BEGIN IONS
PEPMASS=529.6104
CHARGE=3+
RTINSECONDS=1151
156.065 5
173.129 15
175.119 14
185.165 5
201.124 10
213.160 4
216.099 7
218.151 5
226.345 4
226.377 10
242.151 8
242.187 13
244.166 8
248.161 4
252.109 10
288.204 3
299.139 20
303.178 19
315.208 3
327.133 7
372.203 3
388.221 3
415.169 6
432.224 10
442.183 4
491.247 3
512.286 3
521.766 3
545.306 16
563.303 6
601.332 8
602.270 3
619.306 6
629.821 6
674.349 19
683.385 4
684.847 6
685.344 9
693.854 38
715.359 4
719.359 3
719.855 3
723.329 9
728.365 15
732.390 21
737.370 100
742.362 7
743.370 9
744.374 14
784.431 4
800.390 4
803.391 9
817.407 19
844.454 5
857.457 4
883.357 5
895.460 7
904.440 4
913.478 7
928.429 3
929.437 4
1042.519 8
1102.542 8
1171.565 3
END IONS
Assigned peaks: a2 at 173.129 | y1 at 175.119 | b2 at 201.124 | SQ internal at 216.099 | y2 at 303.178 | SQR internal at 372.203 | y3 at 432.224 | b9 2+ at 521.766 | y4 at 545.306 | y10 2+ at 629.821 | y5 at 674.349 | b6 at 683.385 | y11-H2O 2+ at 684.847 | y11-NH3 2+ at 685.344 | y11 2+ at 693.854 | y12-H2O 2+ at 728.365 | y12 2+ at 737.370 | b7 at 784.431 | y6 at 803.391 | b8-H2O at 895.460 | y7 at 904.440 | b8 at 913.478 | b9 at 1042.519 | y9 at 1102.542
Best hit: LSQRPTTEELEQR
Match probability: 0.99
Calculated monoisotopic mass: 1585.8060 Da | Organism: Homo sapiens

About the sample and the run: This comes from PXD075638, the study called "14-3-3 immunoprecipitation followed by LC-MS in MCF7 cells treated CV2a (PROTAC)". Species: Homo sapiens. The study tests whether a molecular glue-based PROTAC (CV2a), linking a 14-3-3/ERα stabilizer to a VHL ligand, stabilizes the 14-3-3/ERα complex in cells. MCF7 cells were treated with vehicle (DMSO) or 10 µM CV2a for 6 or 24 h, and endogenous 14-3-3 was immunoprecipitated and its interactors were profiled by label-free LC-MS/MS. Sample details: strain: MCF7; material: cells; extract: pan-14-3-3 immunoprecipitation. The digesting enzyme was trypsin. Precursors were fragmented using HCD; instrument: Orbitrap Exploris 480.